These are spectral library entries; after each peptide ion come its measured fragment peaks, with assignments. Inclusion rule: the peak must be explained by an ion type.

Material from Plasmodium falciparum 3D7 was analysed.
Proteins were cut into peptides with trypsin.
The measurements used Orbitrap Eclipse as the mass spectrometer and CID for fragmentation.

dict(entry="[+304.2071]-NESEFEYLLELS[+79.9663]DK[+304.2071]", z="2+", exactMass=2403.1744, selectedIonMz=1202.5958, m_z=[419.258,451.321,548.301,566.348,635.370,733.346,748.454,764.376,846.430,877.495,911.444,957.463,990.580,1012.492,1040.487,1088.556,1103.665,1266.728,1288.636,1298.625,1299.617,1316.634,1364.704,1395.770,1429.717,1542.835,1558.760,1640.818,1671.849,1740.871,1758.912,1855.893,1953.864], i=[63,606,120,165,204,73,816,278,57,561,272,110,656,52,752,141,405,363,58,47,58,1000,74,160,875,185,817,46,304,175,134,444,157], annotation=["b1","y1","b2","y2","y3-98","y3","y4-98","b4","y4","y5-98","b5","y5-18","y6-98","a6","b6","y6","y7-98","y8-98","a8","b8-18","b8-17","b8","y8","y9-98","b9","y10-98","b10","y10","b11","b12-98","y12-98","b13-98","b13"])
Confidence in the match: 99%

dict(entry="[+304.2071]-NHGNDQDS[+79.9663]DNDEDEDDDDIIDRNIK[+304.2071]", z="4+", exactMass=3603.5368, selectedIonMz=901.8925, m_z=[417.779,419.258,421.708,451.321,485.738,543.251,556.317,564.406,588.376,635.276,645.890,646.392,692.298,703.404,703.906,727.383,749.811,750.311,760.917,761.419,814.332,818.431,842.409,863.328,863.826,882.951,883.453,940.465,940.967,995.981,996.482,1004.987,1005.488,1062.498,1063.002,1119.519,1211.546,1212.046], i=[329,260,420,673,272,526,462,183,639,419,366,535,185,365,371,172,292,417,463,535,248,248,525,204,304,334,672,442,716,277,659,445,1000,238,477,318,201,523], annotation=["y4^2","b1","b5^2","y1","b6^2","b7^2","b2","y2","y7^2","b9-98^2","y8^2","y8^2 M+1","b10-98^2","y9^2","y9^2 M+1","b4","b11-98^2","b11-98^2 M+1","y10^2","y10^2 M+1","b12-98^2","y11^2","b5","b12^2","b12^2 M+1","y12^2","y12^2 M+1","y13^2","y13^2 M+1","y14-18^2","y14-17^2","y14^2","y14^2 M+1","y15^2","y15^2 M+1","y16^2","y18-98^2","y18-98^2 M+1"])
Confidence in the match: 99%

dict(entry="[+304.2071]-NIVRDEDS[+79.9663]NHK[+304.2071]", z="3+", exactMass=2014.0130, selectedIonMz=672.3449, m_z=[305.215,386.225,394.259,451.320,451.773,508.260,516.294,564.802,573.807,588.379,608.319,665.339,702.422,733.869,771.443,886.468,902.539,1015.512,1146.609], i=[39,41,36,212,386,57,123,146,1000,99,147,77,68,131,338,73,79,115,60], annotation=["tag ion","y4-98^2","b4^2","y1","b5^2","y6-98^2","b6^2","b7-18^2","b7^2","y2","b8-98^2","b9-98^2","y3","b10-98^2","y4-98","y5-98","b5","y6-98","b7"])
Confidence in the match: 99%

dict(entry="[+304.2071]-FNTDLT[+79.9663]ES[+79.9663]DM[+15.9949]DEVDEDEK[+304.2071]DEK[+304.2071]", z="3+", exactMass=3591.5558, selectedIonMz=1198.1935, m_z=[451.321,580.363,628.872,695.392,741.902,750.906,782.402,808.424,808.921,895.486,913.471,922.475,978.521,1053.510,1054.007,1107.567,1111.017,1250.528,1389.585,1487.561,1651.643], i=[372,586,592,208,239,811,1000,285,318,285,217,815,696,582,865,584,177,201,226,179,195], annotation=["y1","y2","y5^2","y3","y7-18^2","y7^2","b4","y8^2","y8^2 M+1","b5","y10-18^2","y10^2","b6-98","y12^2","y12^2 M+1","b7-98","y13^2","y15-17^2","b9-98","b9","b11-98"])
Confidence in the match: 99%